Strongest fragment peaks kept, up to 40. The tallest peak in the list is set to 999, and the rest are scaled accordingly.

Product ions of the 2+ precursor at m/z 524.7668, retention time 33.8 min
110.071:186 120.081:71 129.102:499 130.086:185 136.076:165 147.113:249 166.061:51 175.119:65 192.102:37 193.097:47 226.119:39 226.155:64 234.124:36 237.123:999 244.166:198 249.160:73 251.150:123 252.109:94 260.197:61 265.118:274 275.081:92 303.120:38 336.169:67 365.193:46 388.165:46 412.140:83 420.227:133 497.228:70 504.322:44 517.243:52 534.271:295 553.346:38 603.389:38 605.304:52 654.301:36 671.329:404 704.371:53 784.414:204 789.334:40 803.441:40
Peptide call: TYIHNC(cam)LK, probability 99%
Modifications: carbamidomethylation on C6
Elemental formula: C46H73N13O13S
Monoisotopic mass: 1047.5172 Da
Mass error: +1.8 ppm
Protein: Vacuolar protein sorting-associated protein VTA1 homolog (VTA1, Q9NP79)
Residues: 150-157
Protein's organism: Homo sapiens
Observed mass: 1047.519 Da
Stretches of unproven order: T1-Y2
Matched peaks:
110.071 186 imm. H
120.081 71 ?
129.102 499 y1-18
130.086 185 y1-17
136.076 165 imm. Y
147.113 249 y1
166.061 51 ?
175.119 65 ?
192.102 37 ?
193.097 47 ?
226.119 39 ?
226.155 64 ?
234.124 36 ?
237.123 999 a2
244.166 198 ?
249.160 73 ?
251.150 123 internal-IH
252.109 94 internal-HN
260.197 61 y2
265.118 274 b2
275.081 92 internal-NC(cam)
303.120 38 ?
336.169 67 y5^2
365.193 46 internal-IHN
388.165 46 internal-NC(cam)L
412.140 83 internal-HNC(cam)
420.227 133 y3
497.228 70 ?
504.322 44 ?
517.243 52 y4-17
534.271 295 y4
553.346 38 ?
603.389 38 ?
605.304 52 ?
654.301 36 y5-17
671.329 404 y5
704.371 53 ?
784.414 204 y6
789.334 40 b6
803.441 40 ?

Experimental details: Derived from Homo sapiens. Conditions of this sample: clinical group: histologically normal; time: adult; material: rectum; extract: basic reversed-phase peptide fractionation; method: basic reversed-phase fractionation, LTQ Orbitrap Elite; fraction: 05. Fragmentation mode: HCD.